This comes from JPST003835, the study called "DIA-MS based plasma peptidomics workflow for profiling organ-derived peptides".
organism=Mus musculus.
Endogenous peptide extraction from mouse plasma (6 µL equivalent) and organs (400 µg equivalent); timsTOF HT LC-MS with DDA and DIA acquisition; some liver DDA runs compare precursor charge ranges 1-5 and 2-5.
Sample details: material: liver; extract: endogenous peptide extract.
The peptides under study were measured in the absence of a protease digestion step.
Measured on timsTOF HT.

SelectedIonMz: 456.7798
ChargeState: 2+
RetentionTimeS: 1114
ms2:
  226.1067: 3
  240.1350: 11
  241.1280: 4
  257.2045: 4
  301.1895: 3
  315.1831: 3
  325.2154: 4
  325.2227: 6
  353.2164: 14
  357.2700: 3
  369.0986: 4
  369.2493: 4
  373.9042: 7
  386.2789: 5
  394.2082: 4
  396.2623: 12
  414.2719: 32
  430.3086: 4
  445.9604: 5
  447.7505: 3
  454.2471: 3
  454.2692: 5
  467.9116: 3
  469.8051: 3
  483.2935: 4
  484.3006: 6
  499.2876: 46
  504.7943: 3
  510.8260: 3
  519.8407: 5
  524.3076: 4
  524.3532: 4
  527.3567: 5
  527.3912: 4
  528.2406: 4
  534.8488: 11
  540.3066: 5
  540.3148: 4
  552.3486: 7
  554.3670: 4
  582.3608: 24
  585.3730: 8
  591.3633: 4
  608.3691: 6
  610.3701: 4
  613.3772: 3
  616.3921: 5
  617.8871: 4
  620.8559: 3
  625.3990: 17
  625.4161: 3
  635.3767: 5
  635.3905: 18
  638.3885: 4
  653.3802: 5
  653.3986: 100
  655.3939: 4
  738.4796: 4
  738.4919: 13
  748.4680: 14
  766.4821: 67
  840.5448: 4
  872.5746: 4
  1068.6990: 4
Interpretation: KATIPAALQ
ID confidence: 99%
Modified residues: none
Theoretical neutral mass: 911.5440 Da
Mass error: +1.1 ppm
Explained intensity: 64%
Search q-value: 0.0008
Neutral mass: 911.545 Da
Stretches of unproven order: K1-T3, P5-A6
Labelled peaks: 499.2876 = y5, 301.1895 = b3, 414.2719 = b4, 582.3608 = b6, 653.3986 = b7, 766.4821 = b8, 396.2623 = b4-H2O, 635.3905 = b7-H2O, 748.4680 = b8-H2O, 386.2789 = a4, 554.3670 = a6, 625.3990 = a7, 738.4919 = a8, 240.1350 = int PAA, 353.2164 = int IPAA